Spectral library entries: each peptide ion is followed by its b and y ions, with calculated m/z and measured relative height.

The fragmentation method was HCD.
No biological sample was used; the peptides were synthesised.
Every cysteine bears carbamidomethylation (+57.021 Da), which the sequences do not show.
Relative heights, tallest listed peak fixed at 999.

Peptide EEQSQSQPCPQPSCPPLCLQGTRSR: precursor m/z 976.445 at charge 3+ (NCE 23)
259.092 ... 16 "b2"
288.664 ... 40 "y5 2+"
352.694 ... 44 "y6 2+"
387.151 ... 74 "b3"
409.236 ... 57 "y7 2+"
474.183 ... 34 "b4"
489.251 ... 108 "y8 2+"
545.793 ... 36 "y9 2+"
594.319 ... 39 "y10 2+"
602.242 ... 61 "b5"
642.846 ... 625 "y11 2+"
689.274 ... 57 "b6"
722.861 ... 90 "y12 2+"
766.377 ... 36 "y13 2+"
814.903 ... 501 "y14 2+"
817.332 ... 97 "b7"
927.459 ... 240 "y16 2+"
1056.001 ... 999 "y18 2+"
1120.030 ... 72 "y19 2+"
1227.575 ... 65 "y21 2+"
1271.091 ... 98 "y22 2+"
1299.527 ... 60 "b11"

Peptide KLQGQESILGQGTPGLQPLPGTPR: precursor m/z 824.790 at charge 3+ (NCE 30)
175.119 ... 9 "y1"
242.186 ... 10 "b2"
264.150 ... 64 "y5 2+"
272.172 ... 71 "y2"
369.219 ... 36 "y7 2+"
370.245 ... 37 "b3"
373.219 ... 9 "y3"
430.241 ... 29 "y4"
499.287 ... 13 "b9 2+"
527.294 ... 442 "y5"
527.798 ... 10 "b10 2+"
555.325 ... 24 "b5"
566.827 ... 375 "y11 2+"
617.351 ... 24 "y12 2+"
620.338 ... 77 "b12 2+"
640.378 ... 38 "y6"
670.862 ... 34 "b13 2+"
684.367 ... 52 "b6"
737.430 ... 999 "y7"
747.899 ... 8 "b15 2+"
771.400 ... 55 "b7"
804.441 ... 7 "b16 2+"
865.489 ... 219 "y8"
868.471 ... 12 "b17 2+"
884.484 ... 241 "b8"
978.573 ... 42 "y9"
997.568 ... 175 "b9"
1035.595 ... 86 "y10"
1054.589 ... 77 "b10"
1132.647 ... 693 "y11"
1182.648 ... 59 "b11"
1233.695 ... 19 "y12"
1239.669 ... 27 "b12"
1290.716 ... 46 "y13"
1340.717 ... 142 "b13"
1475.797 ... 8 "y15"
1607.875 ... 6 "b16"

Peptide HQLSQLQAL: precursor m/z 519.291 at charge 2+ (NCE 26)
132.102 ... 511 "y1"
203.139 ... 641 "y2"
266.125 ... 69 "b2"
297.653 ... 79 "b5 2+"
331.198 ... 113 "y3"
354.195 ... 670 "b6 2+"
379.209 ... 49 "b3"
418.225 ... 509 "b7 2+"
453.743 ... 760 "b8 2+"
466.241 ... 91 "b4"
594.299 ... 999 "b5"
707.383 ... 842 "b6"
835.442 ... 871 "b7"
906.479 ... 437 "b8"

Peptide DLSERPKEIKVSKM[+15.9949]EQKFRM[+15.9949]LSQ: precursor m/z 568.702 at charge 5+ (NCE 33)
147.076 ... 999 "y1"
229.118 ... 282 "b2"
234.108 ... 166 "y2"
316.150 ... 21 "b3"
478.246 ... 15 "b8 2+"
504.291 ... 34 "b13 3+"
527.279 ... 81 "y8 2+"
553.303 ... 28 "b14 3+"
591.311 ... 54 "y14 3+"
596.317 ... 39 "b15 3+"
598.835 ... 59 "b10 2+"
629.006 ... 52 "y15 3+"
650.329 ... 91 "y5"
691.886 ... 25 "b12 2+"
797.397 ... 61 "y6"
822.416 ... 133 "y13 2+"
886.463 ... 46 "y14 2+"
925.492 ... 42 "y7"

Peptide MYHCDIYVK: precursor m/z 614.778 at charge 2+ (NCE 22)
147.113 ... 158 "y1"
246.181 ... 89 "y2"
295.111 ... 71 "b2"
409.245 ... 56 "y3"
432.170 ... 95 "b3"
467.726 ... 999 "y7 2+"
522.329 ... 82 "y4"
549.258 ... 171 "y8 2+"
637.356 ... 22 "y5"
707.228 ... 76 "b5"
797.386 ... 246 "y6"
820.312 ... 91 "b6"
934.445 ... 217 "y7"
983.375 ... 153 "b7"
1082.443 ... 137 "b8"
1097.508 ... 31 "y8"